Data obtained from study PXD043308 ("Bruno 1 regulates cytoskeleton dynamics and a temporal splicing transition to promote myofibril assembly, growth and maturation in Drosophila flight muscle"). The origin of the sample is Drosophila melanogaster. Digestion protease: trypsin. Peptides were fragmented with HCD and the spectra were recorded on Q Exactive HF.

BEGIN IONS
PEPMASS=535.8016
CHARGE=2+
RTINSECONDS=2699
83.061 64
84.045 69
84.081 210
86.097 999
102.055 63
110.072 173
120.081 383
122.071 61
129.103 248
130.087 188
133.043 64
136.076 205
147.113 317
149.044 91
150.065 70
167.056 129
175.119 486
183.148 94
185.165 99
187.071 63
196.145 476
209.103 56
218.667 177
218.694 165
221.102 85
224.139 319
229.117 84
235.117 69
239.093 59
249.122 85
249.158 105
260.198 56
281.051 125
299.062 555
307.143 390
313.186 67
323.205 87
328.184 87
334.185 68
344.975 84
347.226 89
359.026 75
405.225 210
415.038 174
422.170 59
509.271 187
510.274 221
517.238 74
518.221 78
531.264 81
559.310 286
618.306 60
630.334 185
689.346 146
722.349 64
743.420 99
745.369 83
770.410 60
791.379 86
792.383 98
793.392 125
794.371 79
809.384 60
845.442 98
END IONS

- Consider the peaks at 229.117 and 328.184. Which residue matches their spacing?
  Spacing 99.067 -> valine (V), residue mass 99.068.

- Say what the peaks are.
  175.119 -> y1 | 531.264 -> y5 | 630.334 -> y6 | 743.420 -> y7 | 229.117 -> b2 | 328.184 -> b3 | 86.097 -> L/I immonium

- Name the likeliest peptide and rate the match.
  LDVLVNNAGR
How sure: 99%

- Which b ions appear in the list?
  b2 and b3.

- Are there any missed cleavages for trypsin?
  Zero.